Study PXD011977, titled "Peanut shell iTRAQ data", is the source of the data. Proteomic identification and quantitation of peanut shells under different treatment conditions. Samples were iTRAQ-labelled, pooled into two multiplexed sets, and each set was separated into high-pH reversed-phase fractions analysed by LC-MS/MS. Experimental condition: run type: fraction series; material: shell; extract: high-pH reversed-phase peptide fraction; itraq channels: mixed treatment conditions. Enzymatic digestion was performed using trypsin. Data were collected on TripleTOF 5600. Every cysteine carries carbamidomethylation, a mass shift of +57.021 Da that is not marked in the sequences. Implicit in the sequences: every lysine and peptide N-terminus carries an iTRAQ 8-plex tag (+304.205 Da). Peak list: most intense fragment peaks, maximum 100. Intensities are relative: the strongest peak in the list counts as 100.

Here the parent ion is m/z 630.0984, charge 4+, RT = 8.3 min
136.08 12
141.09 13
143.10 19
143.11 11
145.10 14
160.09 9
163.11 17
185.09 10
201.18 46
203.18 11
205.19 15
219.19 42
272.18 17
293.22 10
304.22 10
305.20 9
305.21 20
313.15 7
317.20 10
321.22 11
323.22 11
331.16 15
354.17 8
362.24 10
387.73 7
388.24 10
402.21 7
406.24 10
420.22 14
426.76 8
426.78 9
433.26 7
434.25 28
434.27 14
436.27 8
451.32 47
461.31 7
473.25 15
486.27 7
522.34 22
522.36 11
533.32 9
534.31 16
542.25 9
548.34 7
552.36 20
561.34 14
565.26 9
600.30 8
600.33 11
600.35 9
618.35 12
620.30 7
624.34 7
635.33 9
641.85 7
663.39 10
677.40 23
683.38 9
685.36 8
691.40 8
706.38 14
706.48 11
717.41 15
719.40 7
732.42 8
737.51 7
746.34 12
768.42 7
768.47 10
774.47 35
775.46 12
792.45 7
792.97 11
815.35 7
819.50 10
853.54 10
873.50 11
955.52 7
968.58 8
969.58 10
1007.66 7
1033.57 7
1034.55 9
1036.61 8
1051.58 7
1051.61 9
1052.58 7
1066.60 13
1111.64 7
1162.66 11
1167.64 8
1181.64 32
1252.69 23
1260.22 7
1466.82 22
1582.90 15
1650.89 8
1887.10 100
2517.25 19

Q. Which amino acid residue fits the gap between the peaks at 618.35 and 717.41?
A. Measured gap 99.06 versus residue mass 99.07: a match to valine (V).

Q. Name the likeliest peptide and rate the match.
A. EPSVSETKPSVSETK - near certain

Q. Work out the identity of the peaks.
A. y1 451.32, b1 434.25, b8 1466.82, tag ion 305.21, y2 552.36, b4 717.41, b3 618.35, b3-H2O 600.33, y9^2 792.97, y3-H2O 663.39, y7-NH3 1034.55, y7 1051.61, b10 1650.89, y7-H2O 1033.57

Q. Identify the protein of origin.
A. Uncharacterized protein (Ahy_B03g062802, A0A444ZVR5), residues 286 to 300.

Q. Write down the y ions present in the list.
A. y1, y2, y7 and y9.